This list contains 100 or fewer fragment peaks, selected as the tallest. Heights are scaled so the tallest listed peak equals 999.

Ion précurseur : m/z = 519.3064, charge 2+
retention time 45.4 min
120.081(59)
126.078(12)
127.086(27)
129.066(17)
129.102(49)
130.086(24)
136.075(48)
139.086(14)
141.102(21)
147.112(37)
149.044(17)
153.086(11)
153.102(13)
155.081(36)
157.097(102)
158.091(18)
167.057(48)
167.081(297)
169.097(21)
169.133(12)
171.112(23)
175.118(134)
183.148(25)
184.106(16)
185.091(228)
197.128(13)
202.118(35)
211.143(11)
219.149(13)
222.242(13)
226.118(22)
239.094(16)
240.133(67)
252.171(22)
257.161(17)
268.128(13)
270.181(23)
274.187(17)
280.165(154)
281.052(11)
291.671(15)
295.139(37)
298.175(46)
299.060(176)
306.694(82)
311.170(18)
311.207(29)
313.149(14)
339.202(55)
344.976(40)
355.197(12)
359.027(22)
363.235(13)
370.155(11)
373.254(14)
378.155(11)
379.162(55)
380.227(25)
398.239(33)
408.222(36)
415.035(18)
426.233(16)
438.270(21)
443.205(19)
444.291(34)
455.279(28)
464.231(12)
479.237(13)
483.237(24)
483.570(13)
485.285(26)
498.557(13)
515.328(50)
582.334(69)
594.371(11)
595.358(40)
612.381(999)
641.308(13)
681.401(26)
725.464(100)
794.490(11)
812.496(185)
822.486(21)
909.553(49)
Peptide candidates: {"GAPSLPAAVVR": "99%"}
Calculated mass: 1036.6029 Da
Precursor mass error: -4.5 ppm
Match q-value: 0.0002
From protein: Ras-associating and dilute domain-containing protein (Radil, Q69Z89)
Protein positions: 419-429
Taxon: Mus musculus
Measured neutral mass: 1036.598 Da
Order taken from the database: G1-A2
Assignments: 175.118 y1, 274.187 y2, 373.254 y3, 444.291 y4, 515.328 y5, 612.381 y6, 306.694 y6++, 725.464 y7, 363.235 y7++, 812.496 y8, 909.553 y9, 455.279 y9++, 129.066 b2, 226.118 b3, 313.149 b4, 426.233 b5, 158.091 y1-NH3, 257.161 y2-NH3, 595.358 y6-NH3, 794.490 y8-H2O, 398.239 y8-NH3++, 295.139 b4-H2O, 408.222 b5-H2O, 141.102 internal AP-CO, 157.097 internal PS-CO, 167.081 internal PS-H2O, 169.097 internal AP, 171.112 internal AV, 183.148 internal LP-CO, 185.091 internal PS, 211.143 internal LP, 240.133 internal PAA, 270.181 internal AVV, 280.165 internal PSL-H2O, 298.175 internal PSL, 339.202 internal PAAV, 438.270 internal PAAVV

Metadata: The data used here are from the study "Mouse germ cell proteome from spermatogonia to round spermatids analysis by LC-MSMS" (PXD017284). The sample originates from Mus musculus. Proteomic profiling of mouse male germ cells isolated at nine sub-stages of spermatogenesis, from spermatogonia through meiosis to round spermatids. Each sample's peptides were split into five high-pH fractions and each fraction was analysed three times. Sample conditions: material: male germ cells; fraction: fraction 4. Proteolysis: trypsin. Acquired on Q Exactive HF with HCD.